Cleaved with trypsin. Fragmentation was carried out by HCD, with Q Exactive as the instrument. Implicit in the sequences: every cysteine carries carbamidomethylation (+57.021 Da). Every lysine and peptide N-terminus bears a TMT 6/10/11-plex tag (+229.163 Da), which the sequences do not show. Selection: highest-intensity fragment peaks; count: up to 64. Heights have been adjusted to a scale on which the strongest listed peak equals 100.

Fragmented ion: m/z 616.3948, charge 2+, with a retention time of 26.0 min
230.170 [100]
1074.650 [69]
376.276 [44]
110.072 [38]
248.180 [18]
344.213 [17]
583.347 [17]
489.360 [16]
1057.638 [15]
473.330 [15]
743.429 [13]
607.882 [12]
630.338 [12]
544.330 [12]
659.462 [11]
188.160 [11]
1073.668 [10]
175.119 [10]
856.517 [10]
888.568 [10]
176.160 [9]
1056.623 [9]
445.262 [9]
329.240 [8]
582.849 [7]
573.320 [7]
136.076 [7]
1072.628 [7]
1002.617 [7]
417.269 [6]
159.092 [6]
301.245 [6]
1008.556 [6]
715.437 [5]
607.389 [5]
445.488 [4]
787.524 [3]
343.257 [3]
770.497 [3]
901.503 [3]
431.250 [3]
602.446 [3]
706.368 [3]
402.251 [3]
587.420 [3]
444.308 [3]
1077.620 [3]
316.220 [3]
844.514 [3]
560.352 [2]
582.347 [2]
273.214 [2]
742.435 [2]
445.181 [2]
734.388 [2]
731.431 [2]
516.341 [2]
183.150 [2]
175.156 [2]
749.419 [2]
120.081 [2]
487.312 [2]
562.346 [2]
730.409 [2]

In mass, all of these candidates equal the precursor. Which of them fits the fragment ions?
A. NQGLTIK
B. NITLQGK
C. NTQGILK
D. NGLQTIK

Candidate C, NTQGILK. Totals of matched b and y ions: 6 for A, 4 for B, 12 for C and 6 for D.

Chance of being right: 0.99
Assigned peaks: 376.28 -> y1, 489.36 -> y2, 602.45 -> y3, 659.46 -> y4, 787.52 -> y5, 888.57 -> y6, 344.21 -> b1, 445.26 -> b2, 573.32 -> b3, 630.34 -> b4, 743.43 -> b5, 856.52 -> b6, 770.50 -> y5-NH3, 316.22 -> a1, 417.27 -> a2, 607.39 -> parent-H2O(2+), 607.88 -> parent-NH3(2+), 230.17 -> intact tag